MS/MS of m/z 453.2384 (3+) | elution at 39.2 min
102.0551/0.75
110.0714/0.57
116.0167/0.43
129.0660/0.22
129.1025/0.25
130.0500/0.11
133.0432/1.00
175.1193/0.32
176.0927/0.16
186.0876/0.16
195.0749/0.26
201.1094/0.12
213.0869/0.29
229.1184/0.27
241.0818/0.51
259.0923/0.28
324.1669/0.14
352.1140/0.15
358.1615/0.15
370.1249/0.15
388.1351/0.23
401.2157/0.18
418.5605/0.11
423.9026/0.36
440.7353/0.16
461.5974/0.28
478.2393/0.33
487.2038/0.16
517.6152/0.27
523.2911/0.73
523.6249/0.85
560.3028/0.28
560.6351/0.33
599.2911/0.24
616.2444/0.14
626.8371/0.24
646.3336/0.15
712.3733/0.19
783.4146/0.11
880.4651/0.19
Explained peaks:
175.1193 → y1 +R
599.2911 → y5
712.3733 → y6 +L
783.4146 → y7 +A
880.4651 → y8 +P
440.7353 → y8++
478.2393 → b5
646.3336 → b7 +PA
110.0714 → imm. H
Top candidate: HGSPVPALADHTR
Probability: 0.90
Modified residues: none
Monoisotopic mass: 1356.6898 Da
Precursor error: +2.6 ppm
Bond coverage: 5 of 12
Neutral mass: 1356.693 Da

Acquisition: Sample conditions: material: tempeh; extract: SDS lysate, S-Trap tryptic peptides. The digestion used trypsin. The instrument was Orbitrap Exploris 480, and the fragmentation method was HCD.